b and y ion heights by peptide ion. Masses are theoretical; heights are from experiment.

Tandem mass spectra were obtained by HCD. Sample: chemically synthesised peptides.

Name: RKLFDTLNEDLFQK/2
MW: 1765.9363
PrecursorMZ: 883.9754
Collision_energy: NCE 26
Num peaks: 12
275.1714 50 y2+
422.2398 50 y3+
535.3239 75 y4+
616.8171 50 b10++
660.3828 75 b5+
673.3591 50 b11++
746.8934 50 b12++
810.9227 100 b13++
1107.5681 50 y9+
1232.6270 75 b10+
1345.7111 25 b11+
1492.7794 50 b12+

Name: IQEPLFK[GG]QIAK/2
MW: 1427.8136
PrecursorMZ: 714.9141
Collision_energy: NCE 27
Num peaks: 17
147.1128 6 y1+
218.1499 6 y2+
242.1499 55 b2+
331.2340 3 y3+
371.1925 32 b3+
459.2926 4 y4+
468.2453 2 b4+
529.8215 27 y8++
594.3428 5 y9++
658.3721 9 y10++
701.4304 11 y5+
728.3978 6 b6+
848.4988 10 y6+
961.5829 4 y7+
970.5356 4 b7+
1058.6357 100 y8+
1187.6783 49 y9+

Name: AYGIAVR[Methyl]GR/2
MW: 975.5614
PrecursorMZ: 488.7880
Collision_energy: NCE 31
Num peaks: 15
175.1190 27 y1+
232.1404 16 y2+
235.1077 64 b2+
286.6850 13 y5++
292.1292 100 b3+
343.2270 15 y6++
371.7378 51 y7++
405.2133 11 b4+
453.2694 76 y8++
501.3256 6 y4+
572.3627 40 y5+
575.3188 4 b6+
742.4683 60 y7+
745.4355 5 b7+
802.4570 12 b8+

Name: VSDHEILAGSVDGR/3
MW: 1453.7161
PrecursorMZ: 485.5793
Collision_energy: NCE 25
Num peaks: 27
187.1077 4 b2+
223.6215 6 y4++
232.1404 25 y2+
267.1375 6 y5++
295.6483 7 y6++
331.1668 6 y7++
341.1638 5 b6++
347.1674 47 y3+
387.7089 2 y8++
397.7058 10 b7++
433.2243 3 b8++
439.1936 2 b4+
446.2358 29 y4+
461.7351 2 b9++
533.2678 29 y5+
568.2361 16 b5+
577.3016 2 y11++
590.2892 100 y6+
634.8151 2 y12++
661.3264 59 y7+
678.3311 10 y13++
681.3203 61 b6+
774.4105 6 y8+
794.4043 43 b7+
865.4414 15 b8+
922.4629 9 b9+
1009.4949 4 b10+

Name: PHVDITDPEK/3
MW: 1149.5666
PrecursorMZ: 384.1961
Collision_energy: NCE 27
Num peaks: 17
147.1128 14 y1+
187.1077 11 y3++
225.1108 13 b4++
235.1190 37 b2+
244.6212 2 y4++
276.1554 9 y2+
295.1450 2 y5++
332.1767 6 b6++
334.1874 8 b3+
373.2082 100 y3+
449.2143 89 b4+
488.2351 26 y4+
562.2984 30 b5+
589.2828 24 y5+
663.3461 2 b6+
702.3668 1 y6+
778.3730 2 b7+

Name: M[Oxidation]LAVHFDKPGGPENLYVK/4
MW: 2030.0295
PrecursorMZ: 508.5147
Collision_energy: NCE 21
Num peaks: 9
147.1128 6 y1+
261.1267 6 b2+
409.2445 12 y3+
534.2755 12 y14+++
567.2983 12 y15+++
590.9773 100 y16+++
628.6720 31 y17+++
732.3801 19 y13++
811.9034 6 b15++

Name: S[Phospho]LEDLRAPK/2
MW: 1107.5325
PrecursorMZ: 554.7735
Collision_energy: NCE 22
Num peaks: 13
244.1656 59 y2+
281.0897 19 b2+
315.2027 27 y3+
350.2110 14 y6++
410.1323 17 b3+
414.7323 89 y7++
471.2744 100 y8++
525.1592 19 b4+
584.3879 47 y5+
699.4148 73 y6+
794.3444 16 b6+
828.4574 43 y7+
865.3815 47 b7+

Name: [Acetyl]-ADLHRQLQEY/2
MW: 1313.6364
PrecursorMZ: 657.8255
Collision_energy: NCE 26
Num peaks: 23
182.0812 14 y1+
229.0819 6 b2+
311.1237 5 y2+
342.1660 4 b3+
382.1959 14 b6++
438.7379 19 b7++
439.1823 8 y3+
479.2249 11 b4+
487.2462 16 y7++
502.7672 84 b8++
543.7881 19 y8++
552.2664 2 y4+
567.2885 100 b9++
601.3016 7 y9++
635.3260 12 b5+
680.3250 1 y5+
763.3846 8 b6+
836.4261 16 y6+
876.4686 20 b7+
973.4850 13 y7+
1004.5272 12 b8+
1086.5691 1 y8+
1133.5698 2 b9+

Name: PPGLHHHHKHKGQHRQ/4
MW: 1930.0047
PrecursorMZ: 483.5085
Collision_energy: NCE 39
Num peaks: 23
147.0764 20 y1+
195.1128 9 b2+
303.1775 11 y2+
365.2183 6 b4+
440.2365 26 y3+
445.7388 35 y7++
477.2522 7 y11+++
502.2773 14 b5+
509.7863 11 y8++
522.9385 11 y12+++
568.2950 13 y4+
578.3157 18 y9++
611.9913 21 y15+++
625.3165 100 y5+
639.3362 6 b6+
646.8452 23 y10++
715.3747 15 y11++
753.4114 57 y6+
783.9041 7 y12++
840.4462 6 y13++
890.4703 56 y7+
1018.5653 18 y8+
1155.6243 15 y9+

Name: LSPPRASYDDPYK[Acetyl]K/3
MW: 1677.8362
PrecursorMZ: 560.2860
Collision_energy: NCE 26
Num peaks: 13
147.1128 2 y1+
201.1234 13 b2+
289.1708 3 y4++
317.2183 3 y2+
346.6843 1 y5++
494.2484 2 b9++
577.3344 21 y4+
642.8146 1 y10++
691.3409 18 y11++
692.3614 4 y5+
739.8674 100 y12++
783.3834 21 y13++
807.3883 1 y6+

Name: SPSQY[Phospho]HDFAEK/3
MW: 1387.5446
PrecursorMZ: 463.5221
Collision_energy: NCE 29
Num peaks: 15
147.1128 47 y1+
185.0921 23 b2+
276.1554 8 y2+
347.1925 6 y3+
373.6770 2 y6++
448.1527 6 b7++
494.2609 16 y4+
495.1919 13 y7++
521.6870 3 b8++
559.2211 8 y8++
602.7372 100 y9++
609.2878 15 y5+
651.2635 31 y10++
746.3468 8 y6+
989.3765 10 y7+

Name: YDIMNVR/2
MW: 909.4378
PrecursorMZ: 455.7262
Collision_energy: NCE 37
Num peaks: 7
175.1190 47 y1+
274.1874 12 y2+
279.0975 30 b2+
388.2303 30 y3+
519.2708 86 y4+
632.3549 100 y5+
747.3818 79 y6+